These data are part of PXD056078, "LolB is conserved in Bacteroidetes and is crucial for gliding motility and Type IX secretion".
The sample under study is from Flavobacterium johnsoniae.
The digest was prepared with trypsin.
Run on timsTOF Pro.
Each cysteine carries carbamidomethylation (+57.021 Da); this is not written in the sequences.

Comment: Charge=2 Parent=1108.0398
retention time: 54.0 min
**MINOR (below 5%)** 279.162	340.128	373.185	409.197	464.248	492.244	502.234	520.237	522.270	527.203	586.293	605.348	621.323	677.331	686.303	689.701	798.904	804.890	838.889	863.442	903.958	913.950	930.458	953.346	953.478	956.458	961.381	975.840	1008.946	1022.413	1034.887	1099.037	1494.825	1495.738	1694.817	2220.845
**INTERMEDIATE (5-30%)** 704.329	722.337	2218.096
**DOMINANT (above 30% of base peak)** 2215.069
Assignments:
  409.197 y3+ +MMK
  522.270 y4+ +I
  863.442 y7+ +NQV
  520.237 b5+
  722.337 b7+ +TT
  903.958 y16-H2O++
  953.478 y17-H2O++
  373.185 b4-H2O+
  502.234 b5-H2O+
  704.329 b7-H2O+
  492.244 a5+
  1099.037 precursor-H2O++
  2215.069 precursor+
Proposed peptide: GFSVETTPFGSIENQVIMMK (prob. 0.90)
Chemical formula: C98H155N23O31S2
Matched intensity: 75%
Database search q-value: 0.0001
Species: Flavobacterium johnsoniae
Observed mass: 2214.065 Da
Residues whose order the peaks leave open: G1-E5, P8-E13, N14-V16, M18-K20